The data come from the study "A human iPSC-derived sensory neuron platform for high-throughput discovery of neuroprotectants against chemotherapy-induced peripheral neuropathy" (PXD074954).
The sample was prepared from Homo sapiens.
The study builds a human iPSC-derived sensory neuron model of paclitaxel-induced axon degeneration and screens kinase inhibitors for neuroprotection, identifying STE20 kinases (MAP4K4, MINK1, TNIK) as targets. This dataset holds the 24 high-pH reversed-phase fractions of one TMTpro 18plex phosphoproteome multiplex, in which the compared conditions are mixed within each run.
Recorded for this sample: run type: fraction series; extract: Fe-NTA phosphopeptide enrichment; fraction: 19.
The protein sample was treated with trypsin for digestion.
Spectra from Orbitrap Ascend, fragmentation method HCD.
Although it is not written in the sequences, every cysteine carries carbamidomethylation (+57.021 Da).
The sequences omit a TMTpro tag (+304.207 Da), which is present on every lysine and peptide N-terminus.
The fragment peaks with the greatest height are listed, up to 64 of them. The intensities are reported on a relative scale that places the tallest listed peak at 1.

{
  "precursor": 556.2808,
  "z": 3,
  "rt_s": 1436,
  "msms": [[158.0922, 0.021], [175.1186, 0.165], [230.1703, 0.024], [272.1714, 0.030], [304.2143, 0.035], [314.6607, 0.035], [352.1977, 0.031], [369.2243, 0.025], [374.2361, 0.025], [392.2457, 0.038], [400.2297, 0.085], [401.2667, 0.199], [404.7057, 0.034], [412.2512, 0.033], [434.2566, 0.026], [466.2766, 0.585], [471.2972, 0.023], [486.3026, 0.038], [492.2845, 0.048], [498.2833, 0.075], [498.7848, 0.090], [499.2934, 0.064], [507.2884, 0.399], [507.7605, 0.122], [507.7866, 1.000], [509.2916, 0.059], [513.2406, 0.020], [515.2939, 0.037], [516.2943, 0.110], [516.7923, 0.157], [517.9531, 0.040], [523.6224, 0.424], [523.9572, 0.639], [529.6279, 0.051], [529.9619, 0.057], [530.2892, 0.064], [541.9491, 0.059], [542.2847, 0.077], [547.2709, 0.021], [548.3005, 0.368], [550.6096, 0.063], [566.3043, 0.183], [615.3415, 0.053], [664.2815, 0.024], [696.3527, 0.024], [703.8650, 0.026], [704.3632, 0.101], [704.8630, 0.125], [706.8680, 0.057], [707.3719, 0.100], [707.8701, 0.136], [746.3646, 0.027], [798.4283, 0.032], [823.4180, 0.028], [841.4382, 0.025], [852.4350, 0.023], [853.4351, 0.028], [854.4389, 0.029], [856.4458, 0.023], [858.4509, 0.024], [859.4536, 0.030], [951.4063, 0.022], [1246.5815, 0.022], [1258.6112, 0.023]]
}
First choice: ENS(+79.97)ESEKR (likely, 65%); or ENSES(+79.97)EKR (unlikely, 30%)
Source protein: Peptidyl-prolyl cis-trans isomerase G (PPIG, Q13427); Precursor neutral mass: 1665.821 Da
Explained peaks, taking the likeliest candidate:
- y1-NH3, 158.0922
- y1, 175.1186
- y2++, 304.2143
- y4++, 412.2512
- b1, 434.2566
- precursor-H3PO4+++, 523.6224
- precursor-H3PO4+++ isotope, 523.9572
- b2-H2O, 530.2892
- b2, 548.3005
- precursor-NH3+++, 550.6096
- b4-H3PO4, 746.3646